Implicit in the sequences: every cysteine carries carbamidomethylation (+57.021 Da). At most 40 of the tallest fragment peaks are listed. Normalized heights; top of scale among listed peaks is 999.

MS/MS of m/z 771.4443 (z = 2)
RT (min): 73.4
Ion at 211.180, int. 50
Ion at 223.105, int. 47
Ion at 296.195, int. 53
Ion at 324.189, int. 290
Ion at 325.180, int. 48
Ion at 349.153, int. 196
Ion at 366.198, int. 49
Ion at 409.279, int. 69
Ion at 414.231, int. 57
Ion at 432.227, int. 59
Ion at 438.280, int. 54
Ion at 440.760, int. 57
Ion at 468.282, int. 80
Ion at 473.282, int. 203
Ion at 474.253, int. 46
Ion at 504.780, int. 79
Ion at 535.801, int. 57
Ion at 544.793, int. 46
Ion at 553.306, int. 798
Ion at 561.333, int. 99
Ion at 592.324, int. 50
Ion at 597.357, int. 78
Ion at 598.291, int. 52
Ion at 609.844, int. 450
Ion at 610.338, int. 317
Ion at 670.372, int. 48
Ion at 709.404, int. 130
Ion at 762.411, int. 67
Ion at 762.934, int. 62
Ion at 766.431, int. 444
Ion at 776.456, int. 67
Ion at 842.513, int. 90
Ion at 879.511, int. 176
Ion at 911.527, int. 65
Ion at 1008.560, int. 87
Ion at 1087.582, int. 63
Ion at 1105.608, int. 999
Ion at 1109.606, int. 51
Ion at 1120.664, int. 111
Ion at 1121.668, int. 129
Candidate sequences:
- [Gln->pyro-Glu]-QLVLPELGVHGQLR	0.99
Mods: cyclisation to pyroglutamate on the N-terminus
Share of listed intensity explained: 72%
Bond coverage: 8 of 13
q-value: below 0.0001
Peak assignments:
473.282	y4
610.338	y5
709.404	y6
766.431	y7
879.511	y8
1008.560	y9
504.780	y9++
1105.608	y10
553.306	y10++
609.844	y11++
324.189	b3
776.456	b7
1087.582	y10-H2O
544.793	y10-NH3++
1109.606	b11-NH3
296.195	a3
762.934	precursor-NH3++

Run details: The material is from Homo sapiens. The sample: material: esophagogastric junction tissue. Digestion was done with trypsin. Which instrument? autoflex.